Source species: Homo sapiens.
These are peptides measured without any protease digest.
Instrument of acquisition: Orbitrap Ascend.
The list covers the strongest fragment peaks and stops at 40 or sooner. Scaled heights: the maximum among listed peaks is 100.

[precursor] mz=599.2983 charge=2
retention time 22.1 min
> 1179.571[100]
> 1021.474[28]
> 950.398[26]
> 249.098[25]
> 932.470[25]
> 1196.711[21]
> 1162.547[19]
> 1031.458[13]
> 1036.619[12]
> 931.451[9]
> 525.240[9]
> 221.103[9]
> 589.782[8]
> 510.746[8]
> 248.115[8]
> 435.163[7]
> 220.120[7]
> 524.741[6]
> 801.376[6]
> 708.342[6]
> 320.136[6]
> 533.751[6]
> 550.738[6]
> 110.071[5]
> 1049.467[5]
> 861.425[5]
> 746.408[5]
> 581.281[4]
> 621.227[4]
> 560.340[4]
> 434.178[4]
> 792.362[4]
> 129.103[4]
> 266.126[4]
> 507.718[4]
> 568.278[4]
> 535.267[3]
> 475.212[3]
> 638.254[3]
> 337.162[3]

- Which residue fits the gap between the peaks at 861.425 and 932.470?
  Gap 71.045: alanine (A), residue mass 71.037.

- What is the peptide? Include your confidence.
  QHADGEKSNVL [0.99]

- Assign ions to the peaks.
  950.398 → b9-NH3
249.098 → b2-NH3
932.470 → y9
525.240 → b10-NH3^2
248.115 → b2-H2O
435.163 → b4-NH3
524.741 → b10-H2O^2
320.136 → b3-NH3
533.751 → b10^2
110.071 → imm H
1049.467 → b10-NH3
861.425 → y8
746.408 → y7
621.227 → b6-NH3
560.340 → y5
434.178 → b4-H2O
266.126 → b2
535.267 → y10^2
475.212 → b9-H2O^2
638.254 → b6
337.162 → b3

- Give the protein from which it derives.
  Prospero homeobox protein 1 (PROX1, Q92786), residues 60 to 70.

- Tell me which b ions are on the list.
  b2, b3, b6 and b10.

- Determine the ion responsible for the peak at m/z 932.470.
  The peak at m/z 932.470 is the ion y9, which here means the last 9 residues (ADGEKSNVL), charge 1+.

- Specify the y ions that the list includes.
  y5, y7, y8, y9 and y10.